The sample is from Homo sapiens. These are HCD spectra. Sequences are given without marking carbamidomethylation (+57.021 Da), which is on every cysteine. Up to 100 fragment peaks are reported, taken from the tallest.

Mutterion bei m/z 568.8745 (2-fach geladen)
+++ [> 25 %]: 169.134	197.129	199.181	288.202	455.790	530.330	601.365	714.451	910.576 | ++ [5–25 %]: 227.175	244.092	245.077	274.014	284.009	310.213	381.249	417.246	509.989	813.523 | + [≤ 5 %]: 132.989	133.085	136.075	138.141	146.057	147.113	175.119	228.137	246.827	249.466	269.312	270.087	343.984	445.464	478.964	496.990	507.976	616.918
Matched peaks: 175.119 [y1 +R], 288.202 [y2 +L], 417.246 [y3 +E], 530.330 [y4 +L], 601.365 [y5 +A], 714.451 [y6 +L], 813.523 [y7 +V], 910.576 [y8 +P], 455.790 [y8^2], 227.175 [b2 +LL], 199.181 [a2], 169.134 [int PV-CO], 197.129 [int PV], 310.213 [int LPV], 381.249 [int PVLA]
Candidates, best first:
* LLPVLALELR: 99%
Modified residues: none
Formula: C54H97N13O13
Precursor mass error: +1.4 ppm
Source protein: tRNA (cytosine(34)-C(5))-methyltransferase, mitochondrial (NSUN3, Q9H649)
Protein's organism: Homo sapiens
Neutral mass: 1135.734 Da